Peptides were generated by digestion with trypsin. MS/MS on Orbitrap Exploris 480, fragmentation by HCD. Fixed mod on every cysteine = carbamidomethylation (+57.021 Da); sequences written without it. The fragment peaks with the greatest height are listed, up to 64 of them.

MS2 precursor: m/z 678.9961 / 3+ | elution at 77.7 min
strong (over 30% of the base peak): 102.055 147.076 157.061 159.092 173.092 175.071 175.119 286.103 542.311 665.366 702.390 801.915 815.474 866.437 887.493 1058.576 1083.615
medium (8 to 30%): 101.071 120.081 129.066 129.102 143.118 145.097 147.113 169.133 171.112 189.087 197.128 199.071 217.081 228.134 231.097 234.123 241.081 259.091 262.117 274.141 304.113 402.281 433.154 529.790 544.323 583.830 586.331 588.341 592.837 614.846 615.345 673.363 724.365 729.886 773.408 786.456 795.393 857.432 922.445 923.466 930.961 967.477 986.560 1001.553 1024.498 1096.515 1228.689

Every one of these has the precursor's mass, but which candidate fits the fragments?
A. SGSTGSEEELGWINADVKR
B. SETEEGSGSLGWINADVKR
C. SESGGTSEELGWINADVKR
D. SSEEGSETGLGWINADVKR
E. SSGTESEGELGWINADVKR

Option: D; peptide: SSEEGSETGLGWINADVKR. Compare the matched b and y ions: 9 for A, 10 for B, 12 for C, 20 for D and 11 for E.

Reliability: 99%
Interpreted peaks: [(102.055, "Imm-E"), (143.118, "GL-CO internal"), (147.076, "a2"), (157.061, "b2-H2O"), (159.092, "Imm-W"), (171.112, "GL internal"), (175.071, "b2"), (175.119, "y1"), (189.087, "SE-CO internal"), (199.071, "SE-H2O internal"), (217.081, "SE internal"), (228.134, "IN internal"), (231.097, "ET internal"), (241.081, "EE-H2O internal"), (259.091, "EE internal"), (286.103, "b3-H2O"), (304.113, "b3"), (402.281, "y3"), (433.154, "b4"), (529.790, "y9 2+"), (586.331, "y10 2+"), (588.341, "y5"), (614.846, "y11 2+"), (615.345, "y11 2+ iso1"), (665.366, "y12 2+"), (702.390, "y6"), (729.886, "y13 2+"), (773.408, "y14 2+"), (801.915, "y15 2+"), (815.474, "y7"), (857.432, "y16-H2O 2+"), (866.437, "y16 2+"), (922.445, "y17-NH3 2+"), (930.961, "y17 2+"), (1001.553, "y8"), (1058.576, "y9"), (1228.689, "y11")]